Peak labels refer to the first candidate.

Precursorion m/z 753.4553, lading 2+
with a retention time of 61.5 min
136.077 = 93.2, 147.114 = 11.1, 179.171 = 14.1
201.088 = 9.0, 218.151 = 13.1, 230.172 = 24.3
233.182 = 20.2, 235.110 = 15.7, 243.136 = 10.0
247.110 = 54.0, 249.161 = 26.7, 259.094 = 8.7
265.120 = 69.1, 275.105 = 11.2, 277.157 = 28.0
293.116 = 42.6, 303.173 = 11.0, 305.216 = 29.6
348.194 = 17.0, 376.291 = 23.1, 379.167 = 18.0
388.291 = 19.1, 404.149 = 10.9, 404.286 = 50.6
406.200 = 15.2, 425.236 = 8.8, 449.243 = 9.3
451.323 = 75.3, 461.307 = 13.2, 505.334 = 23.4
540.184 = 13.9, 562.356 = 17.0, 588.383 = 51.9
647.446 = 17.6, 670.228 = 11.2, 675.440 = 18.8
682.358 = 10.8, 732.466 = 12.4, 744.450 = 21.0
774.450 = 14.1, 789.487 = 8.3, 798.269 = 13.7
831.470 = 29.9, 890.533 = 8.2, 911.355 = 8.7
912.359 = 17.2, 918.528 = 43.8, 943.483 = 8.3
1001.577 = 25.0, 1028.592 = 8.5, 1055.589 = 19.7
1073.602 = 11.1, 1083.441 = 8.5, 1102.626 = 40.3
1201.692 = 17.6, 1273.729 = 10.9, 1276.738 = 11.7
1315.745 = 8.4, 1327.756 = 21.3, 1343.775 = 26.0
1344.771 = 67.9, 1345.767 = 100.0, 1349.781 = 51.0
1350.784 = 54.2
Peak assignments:
mz,ion
451.323,y1
588.383,y2
774.450,y4
831.470,y5
1001.577,y7
1102.626,y8
404.286,b1
505.334,b2
562.356,b3
675.440,b4
732.466,b5
789.487,b6
918.528,b7
1055.589,b8
376.291,a1
647.446,a4
890.533,a7
744.450,p-H2O^2
305.216,intact tag
What it could be: {"[TMTpro]-VTGLGGEHK[TMTpro]": "confident"}
Modified residues: a TMTpro tag on the N-terminus and a TMTpro tag on K9; Formula: C54[13C]14H114N14[15N]4O19; Monoisotopic mass: 1504.8859 Da; Backbone bonds with an ion: 8 of 8; Source protein: Kinase suppressor of Ras 1 (Ksr1, Q61097); Order not shown by the fragments: none

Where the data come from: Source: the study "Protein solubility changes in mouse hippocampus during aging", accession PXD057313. The material is from Mus musculus. Hippocampal tissue fractions run on short gels, in-gel trypsin digestion, TMT18-plex labelling, pooled, basic pH RP fractionation, nano C18 90 min gradient LC-MS/MS on Orbitrap Exploris 480, data-dependent HCD. Sample details: run type: fraction series; material: hippocampus; fraction: 1. Proteins were digested with trypsin. These are HCD spectra acquired on Orbitrap Exploris 480.